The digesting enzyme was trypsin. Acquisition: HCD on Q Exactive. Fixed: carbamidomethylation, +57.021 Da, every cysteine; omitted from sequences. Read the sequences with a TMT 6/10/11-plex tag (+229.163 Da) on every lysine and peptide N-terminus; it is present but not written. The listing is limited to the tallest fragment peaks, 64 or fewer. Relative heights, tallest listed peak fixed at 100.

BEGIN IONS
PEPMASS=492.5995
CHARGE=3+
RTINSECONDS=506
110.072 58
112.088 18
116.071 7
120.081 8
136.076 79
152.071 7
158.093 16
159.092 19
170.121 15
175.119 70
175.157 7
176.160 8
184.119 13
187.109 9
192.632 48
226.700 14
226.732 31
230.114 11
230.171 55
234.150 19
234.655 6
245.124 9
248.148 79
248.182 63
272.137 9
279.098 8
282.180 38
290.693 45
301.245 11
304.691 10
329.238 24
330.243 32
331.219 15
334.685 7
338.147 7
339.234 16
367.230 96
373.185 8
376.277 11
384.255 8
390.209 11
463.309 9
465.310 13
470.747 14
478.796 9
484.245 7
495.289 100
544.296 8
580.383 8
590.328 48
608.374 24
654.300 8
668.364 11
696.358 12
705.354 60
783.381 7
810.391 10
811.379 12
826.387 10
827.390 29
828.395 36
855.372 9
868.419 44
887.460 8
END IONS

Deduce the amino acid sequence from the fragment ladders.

The neutral mass of the precursor (m/z 492.5995, 3+) is 1474.777 Da.

Starting from water plus a proton (19.018), the y series reads from the C-terminus:
y1 175.119: +156.101 = R
y3 390.209: +215.090 = a gap that fits N + T, or Q + S (order open)
y5 590.328: +200.119 = a gap that fits L/I + S, or T + V (order open)
y6 705.354: +115.026 = D
y7 868.419: +163.065 = Y
Last y ion to whole peptide (MH+): 607.36 = unidentified residues

The b-ion series, read from the N-terminus, with a start of 1.007 (one proton):
b1 367.230: +366.223 = H with the terminal +229.16
b2 495.289: +128.059 = Q
b3 608.374: +113.085 = L/I

Reading, N- to C-terminus: HQLYD[gap 200.119][gap 215.090]R (unresolved stretches are given as masses). L is written for L/I.

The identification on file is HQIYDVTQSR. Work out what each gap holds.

- VT: calculated 200.116, observed 200.119
- QS: calculated 215.091, observed 215.090
Total: 1474.773 Da calculated, 1474.777 Da from the precursor.

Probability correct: 90%
Fragment matches: 175.119 = y(1); 390.209 = y(3); 590.328 = y(5); 705.354 = y(6); 868.419 = y(7); 367.230 = b(1); 184.119 = b(1)++; 495.289 = b(2); 248.148 = b(2)++; 608.374 = b(3); 304.691 = b(3)++; 158.093 = y(1)-NH3; 245.124 = y(2)-NH3; 373.185 = y(3)-NH3; 339.234 = a(1); 580.383 = a(3); 230.114 = int. TQ; 279.098 = int. YD; 110.072 = immonium H; 112.088 = immonium R-NH3; 136.076 = immonium Y; 230.171 = intact tag